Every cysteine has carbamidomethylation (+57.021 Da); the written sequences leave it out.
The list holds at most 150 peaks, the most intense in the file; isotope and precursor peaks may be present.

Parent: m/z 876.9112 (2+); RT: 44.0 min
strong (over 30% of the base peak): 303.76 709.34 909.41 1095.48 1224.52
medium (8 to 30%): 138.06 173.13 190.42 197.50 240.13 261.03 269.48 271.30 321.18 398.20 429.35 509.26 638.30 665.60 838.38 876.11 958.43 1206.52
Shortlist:
- ASLGSLEGEAEAETSSSK (90%)
Monoisotopic mass: 1751.8061 Da | Explained intensity: 56% | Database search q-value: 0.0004 | Observed mass: 1751.808 Da
Identified fragments:
m/z 321.18: y3
m/z 398.20: b5-H2O
m/z 509.26: y5
m/z 638.30: y6
m/z 709.34: y7
m/z 838.38: y8
m/z 909.41: y9
m/z 1095.48: y11
m/z 1206.52: y12-H2O
m/z 1224.52: y12

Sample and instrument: Species sampled: Equus caballus. Recorded for this sample: material: dental pulp of cheek tooth; extract: guanidine hydrochloride extract. The protease used was trypsin. Spectrometer: Q Exactive HF.